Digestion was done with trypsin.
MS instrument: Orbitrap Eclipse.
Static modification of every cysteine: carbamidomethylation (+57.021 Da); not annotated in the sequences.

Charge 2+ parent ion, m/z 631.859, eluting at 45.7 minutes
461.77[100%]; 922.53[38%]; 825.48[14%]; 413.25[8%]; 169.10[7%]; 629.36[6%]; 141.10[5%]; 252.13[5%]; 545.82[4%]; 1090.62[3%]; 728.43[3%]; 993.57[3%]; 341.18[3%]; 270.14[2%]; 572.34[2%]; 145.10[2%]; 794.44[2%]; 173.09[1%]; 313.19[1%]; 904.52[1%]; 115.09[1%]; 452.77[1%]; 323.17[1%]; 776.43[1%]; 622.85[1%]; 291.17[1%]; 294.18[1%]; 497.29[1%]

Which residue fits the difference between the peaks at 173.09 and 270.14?
Gap 97.05: proline (P), residue mass 97.05.

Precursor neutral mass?
1261.703 Da, the result of (m/z minus 1.00728) times 2.

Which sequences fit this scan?
ATPAPPVGPALGSK
Posterior probability: 0.99
Lower-ranked matches: -

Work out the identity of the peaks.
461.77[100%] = y10++; 922.53[38%] = y10; 825.48[14%] = y9; 413.25[8%] = y9++; 169.10[7%] = int. PA; 629.36[6%] = y7; 141.10[5%] = int. PA-CO; 252.13[5%] = b3-H2O; 545.82[4%] = y12++; 1090.62[3%] = y12; 728.43[3%] = y8; 993.57[3%] = y11; 341.18[3%] = b4; 270.14[2%] = b3; 572.34[2%] = y6; 145.10[2%] = a2; 794.44[2%] = unassigned; 173.09[1%] = b2; 313.19[1%] = a4; 904.52[1%] = y10-H2O; 115.09[1%] = unassigned; 452.77[1%] = y10-H2O++; 323.17[1%] = b4-H2O; 776.43[1%] = unassigned; 622.85[1%] = parent-H2O++; 291.17[1%] = y3; 294.18[1%] = int. PPV; 497.29[1%] = y11++

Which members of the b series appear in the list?
b2, b3 and b4.